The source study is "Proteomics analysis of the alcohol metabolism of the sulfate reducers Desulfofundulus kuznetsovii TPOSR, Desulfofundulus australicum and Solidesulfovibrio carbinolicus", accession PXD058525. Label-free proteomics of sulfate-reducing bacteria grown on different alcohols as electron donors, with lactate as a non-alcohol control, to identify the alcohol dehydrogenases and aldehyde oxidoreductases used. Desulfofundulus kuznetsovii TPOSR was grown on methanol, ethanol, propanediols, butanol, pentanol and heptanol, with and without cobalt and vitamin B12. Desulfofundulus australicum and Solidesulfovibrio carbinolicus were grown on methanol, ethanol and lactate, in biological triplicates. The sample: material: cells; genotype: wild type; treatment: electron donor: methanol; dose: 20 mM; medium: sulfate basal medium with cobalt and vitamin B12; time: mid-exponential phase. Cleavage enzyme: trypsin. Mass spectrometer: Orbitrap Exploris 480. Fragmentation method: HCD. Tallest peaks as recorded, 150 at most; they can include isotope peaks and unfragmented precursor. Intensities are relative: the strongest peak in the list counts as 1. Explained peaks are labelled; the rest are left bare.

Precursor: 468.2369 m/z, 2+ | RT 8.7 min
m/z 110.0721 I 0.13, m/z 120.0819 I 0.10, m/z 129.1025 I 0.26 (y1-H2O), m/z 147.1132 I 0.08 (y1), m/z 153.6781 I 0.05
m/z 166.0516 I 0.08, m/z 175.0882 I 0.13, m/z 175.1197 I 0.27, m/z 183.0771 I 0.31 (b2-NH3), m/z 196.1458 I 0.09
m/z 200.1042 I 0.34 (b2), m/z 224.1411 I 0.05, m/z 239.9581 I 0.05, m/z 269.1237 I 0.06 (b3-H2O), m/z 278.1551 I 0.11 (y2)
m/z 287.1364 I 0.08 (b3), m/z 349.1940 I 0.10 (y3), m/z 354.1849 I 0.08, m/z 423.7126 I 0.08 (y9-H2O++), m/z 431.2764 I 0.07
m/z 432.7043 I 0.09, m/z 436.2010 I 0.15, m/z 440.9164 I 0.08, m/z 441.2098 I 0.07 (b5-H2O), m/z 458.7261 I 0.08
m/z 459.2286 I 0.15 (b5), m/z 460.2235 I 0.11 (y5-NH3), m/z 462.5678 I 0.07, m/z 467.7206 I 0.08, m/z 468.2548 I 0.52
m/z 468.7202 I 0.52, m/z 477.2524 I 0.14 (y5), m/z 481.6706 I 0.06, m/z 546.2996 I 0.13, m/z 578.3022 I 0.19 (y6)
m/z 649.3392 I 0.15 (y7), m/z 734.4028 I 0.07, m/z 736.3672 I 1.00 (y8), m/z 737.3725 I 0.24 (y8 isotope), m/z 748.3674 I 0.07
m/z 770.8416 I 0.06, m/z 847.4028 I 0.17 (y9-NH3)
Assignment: AQSATGAAMK [0.99]
PTMs: none; Monoisotopic mass: 934.4542 Da; Explained intensity: 54%; Bond coverage: 7 of 9; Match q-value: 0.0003; Observed mass: 934.459 Da; Peptide ends: one end was not made by the enzyme